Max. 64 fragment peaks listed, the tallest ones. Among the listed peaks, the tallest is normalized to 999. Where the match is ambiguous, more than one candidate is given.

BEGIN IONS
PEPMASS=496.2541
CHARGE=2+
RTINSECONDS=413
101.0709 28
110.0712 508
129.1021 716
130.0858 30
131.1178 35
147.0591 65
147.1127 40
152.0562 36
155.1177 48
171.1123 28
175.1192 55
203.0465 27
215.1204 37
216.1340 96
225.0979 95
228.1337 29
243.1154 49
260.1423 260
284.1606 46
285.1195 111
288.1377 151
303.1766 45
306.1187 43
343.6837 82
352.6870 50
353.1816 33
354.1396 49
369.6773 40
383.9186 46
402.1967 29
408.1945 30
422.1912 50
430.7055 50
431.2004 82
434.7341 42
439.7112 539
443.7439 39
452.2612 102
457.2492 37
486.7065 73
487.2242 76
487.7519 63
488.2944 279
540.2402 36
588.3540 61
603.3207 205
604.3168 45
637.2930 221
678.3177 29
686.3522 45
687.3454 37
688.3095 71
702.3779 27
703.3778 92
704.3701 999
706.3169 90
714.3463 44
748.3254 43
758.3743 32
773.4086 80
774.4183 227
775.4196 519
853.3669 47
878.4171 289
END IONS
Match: LC(+71.04)TDGKQR
Estimated probability: 90%
Modified residues: propionamide on C2
Elemental formula: C39H70N14O14S
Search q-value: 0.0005
Protein match: Peptidase S1 and S6 chymotrypsin/Hap (Amuc_0176, B2ULX6)
Residues: 155-162
Annotation:
- y1, 175.1192
- y2, 303.1766
- y4, 488.2944
- y5, 603.3207
- y6, 704.3701
- y6(2+), 352.6870
- y7, 878.4171
- y7(2+), 439.7112
- b2, 288.1377
- y6-H2O, 686.3522
- y6-NH3, 687.3454
- y6-H2O(2+), 343.6837
- y7-H2O(2+), 430.7055
- y7-NH3(2+), 431.2004
- a2, 260.1423
- internal-TDGK, 402.1967
- immonium Q, 101.0709

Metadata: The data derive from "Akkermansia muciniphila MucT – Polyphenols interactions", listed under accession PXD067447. Taxonomy: Akkermansia muciniphila ATCC BAA-835. The sample: strain: MucT (ATCC BAA-835); material: cells; medium: basal medium; treatment: vehicle control; time: 12 h. The peptides result from digestion with trypsin. The mass spectrometer used was Orbitrap Exploris 480, with HCD as the fragmentation method.